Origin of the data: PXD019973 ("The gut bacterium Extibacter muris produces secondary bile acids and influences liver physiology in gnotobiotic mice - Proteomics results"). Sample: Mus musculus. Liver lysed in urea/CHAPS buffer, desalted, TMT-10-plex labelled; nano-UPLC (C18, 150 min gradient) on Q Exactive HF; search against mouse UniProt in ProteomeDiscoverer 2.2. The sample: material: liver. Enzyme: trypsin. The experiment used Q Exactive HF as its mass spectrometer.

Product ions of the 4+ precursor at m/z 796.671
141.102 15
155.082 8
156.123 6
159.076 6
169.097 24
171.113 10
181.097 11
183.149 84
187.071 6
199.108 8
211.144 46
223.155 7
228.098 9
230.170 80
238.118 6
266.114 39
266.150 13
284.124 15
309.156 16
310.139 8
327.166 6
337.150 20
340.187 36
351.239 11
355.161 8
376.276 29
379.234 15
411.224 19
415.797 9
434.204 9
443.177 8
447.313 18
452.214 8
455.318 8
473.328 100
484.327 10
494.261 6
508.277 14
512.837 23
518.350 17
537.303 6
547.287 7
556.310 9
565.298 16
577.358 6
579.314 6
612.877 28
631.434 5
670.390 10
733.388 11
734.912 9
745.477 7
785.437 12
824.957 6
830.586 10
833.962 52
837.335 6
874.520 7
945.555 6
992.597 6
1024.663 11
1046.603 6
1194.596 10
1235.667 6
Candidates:
1. EGPAPIPAPLEATGSEPTEDAEGHK[TMT6plex]PK[TMT6plex] 99%
Mods: a TMT 6/10/11-plex tag on K25 and a TMT 6/10/11-plex tag on K27
Chemical formula: C134[13C]8H225N33[15N]2O47
Intensity explained: 85%
Bond coverage: 17 of 26
Source protein: Na(+)/H(+) exchange regulatory cofactor NHE-RF3 (Pdzk1, Q9JIL4)
Protein positions: 351-377
Species: Mus musculus
Order not fixed by the main ion series: E1-G2, P7-A8, P9-E16
Annotation:
y1 376.28
y2 473.33
y3 830.59
y3++ 415.80
y4++ 484.33
y5 1024.66
y5++ 512.84
y6++ 577.36
y7++ 612.88
y8++ 670.39
y9++ 734.91
y10++ 785.44
y11++ 833.96
y11+++ 556.31
b2 187.07
b3 284.12
b4 355.16
b5 452.21
b6 565.30
b8 733.39
y2-H2O 455.32
y11-H2O++ 824.96
b3-H2O 266.11
b4-H2O 337.15
b5-H2O 434.20
b6-H2O 547.29
a2 159.08
a4 327.17
a6 537.30
internal PA-CO 141.10
internal GP 155.08
internal PA 169.10
internal PT-CO 171.11
internal PT-H2O 181.10
internal PI-CO 183.15
internal PT 199.11
internal PI 211.14
internal PAP 266.15
internal PLE 340.19
internal PAPI 379.23
internal APLE 411.22
internal PTED 443.18
internal PAPLE 508.28
internal PAPLEA 579.31
tag ion 230.17